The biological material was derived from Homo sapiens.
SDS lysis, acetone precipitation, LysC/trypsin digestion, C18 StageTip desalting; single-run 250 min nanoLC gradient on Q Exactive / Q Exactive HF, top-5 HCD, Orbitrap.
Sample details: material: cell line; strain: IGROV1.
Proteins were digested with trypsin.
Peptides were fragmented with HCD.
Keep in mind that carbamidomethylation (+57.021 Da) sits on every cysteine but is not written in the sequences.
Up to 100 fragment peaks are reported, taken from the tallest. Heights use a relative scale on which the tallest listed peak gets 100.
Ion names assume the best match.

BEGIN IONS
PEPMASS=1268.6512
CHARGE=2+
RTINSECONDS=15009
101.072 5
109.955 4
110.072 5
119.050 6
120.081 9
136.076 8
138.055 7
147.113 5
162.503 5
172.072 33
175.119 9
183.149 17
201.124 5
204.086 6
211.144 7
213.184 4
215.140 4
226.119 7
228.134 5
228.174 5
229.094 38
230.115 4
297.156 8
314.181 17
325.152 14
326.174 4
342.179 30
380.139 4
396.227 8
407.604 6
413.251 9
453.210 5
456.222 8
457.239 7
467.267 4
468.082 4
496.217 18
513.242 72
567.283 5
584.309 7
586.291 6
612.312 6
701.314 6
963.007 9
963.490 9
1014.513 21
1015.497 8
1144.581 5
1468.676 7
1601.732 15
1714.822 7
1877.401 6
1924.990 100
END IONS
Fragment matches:
101.07  imm Q
120.08  imm F
136.08  imm Y
147.11  y1
172.07  b1
183.15  PI-CO internal
201.12  LS internal
211.14  PI internal
228.13  LN internal
229.09  b2
314.18  a3
325.15  b3-NH3
342.18  b3
456.22  b4
457.24  y3
496.22  b5-NH3
513.24  b5
586.29  y4
612.31  b6
701.31  y5
963.01  y16^2
1014.51  y8
1714.82  y14
1924.99  y16
First choice: [Carbamyl]-QGLNGVPILSEEELSLLDEFYK (confidence 99%)
Calculated mass: 2535.2745 Da
Mass error: +5.3 ppm
Intensity explained: 71%
Bonds covered: 12 of 21
From protein: Caprin-1 (CAPRIN1, Q14444)
Precursor neutral mass: 2535.288 Da
Order not fixed by the main ion series: P7-I8, L9-L14, S15-L17, F20-Y21